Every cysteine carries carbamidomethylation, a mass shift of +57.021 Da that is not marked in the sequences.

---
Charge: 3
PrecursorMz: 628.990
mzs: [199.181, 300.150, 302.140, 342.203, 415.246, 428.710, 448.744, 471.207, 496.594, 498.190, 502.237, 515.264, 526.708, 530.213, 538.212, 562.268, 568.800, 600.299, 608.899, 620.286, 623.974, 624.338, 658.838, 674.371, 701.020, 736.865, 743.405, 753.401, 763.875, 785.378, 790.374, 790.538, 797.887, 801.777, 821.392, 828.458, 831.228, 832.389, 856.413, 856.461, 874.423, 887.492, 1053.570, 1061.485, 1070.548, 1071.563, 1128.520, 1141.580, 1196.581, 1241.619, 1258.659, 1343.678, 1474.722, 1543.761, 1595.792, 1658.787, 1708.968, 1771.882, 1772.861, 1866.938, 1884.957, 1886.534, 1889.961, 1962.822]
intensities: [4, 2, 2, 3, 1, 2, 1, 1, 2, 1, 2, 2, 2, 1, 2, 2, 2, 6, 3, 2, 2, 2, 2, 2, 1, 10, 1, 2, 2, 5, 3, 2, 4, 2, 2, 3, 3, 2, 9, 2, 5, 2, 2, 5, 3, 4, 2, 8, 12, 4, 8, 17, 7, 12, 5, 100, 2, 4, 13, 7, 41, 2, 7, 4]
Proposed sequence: LIDAETTAK[hydroxyisobutyryl]AWPHM[Oxidation]AK
How sure: 90%
Also possible: none
Calculated monoisotopic mass: 1883.9451 Da
Explained intensity: 59%
Bond coverage: 10 of 15
From protein: Triokinase/FMN cyclase (Tkfc, Q8VC30)
Fragment ions: 1658.79 is y14, 1884.96 is precursor, 1343.68 is y11, 1543.76 is y13, 736.87 is y12(2+), 856.41 is y7, 1141.58 is y9, 785.38 is y6, 199.18 is a2, 1771.88 is y15, 342.20 is b3, 1070.55 is y8, 300.15 is y5(2+), 763.88 is y13-NH3(2+), 428.71 is y7(2+)

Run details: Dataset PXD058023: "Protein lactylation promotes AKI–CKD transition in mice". The sample comes from Mus musculus. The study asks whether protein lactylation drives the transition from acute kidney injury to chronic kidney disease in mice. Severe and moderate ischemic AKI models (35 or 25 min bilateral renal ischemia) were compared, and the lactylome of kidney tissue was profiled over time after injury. The sample: material: kidney. Cleaved with trypsin. Instrument of acquisition: timsTOF Pro. Charge deconvolution was applied to those fragments whose charge was readable.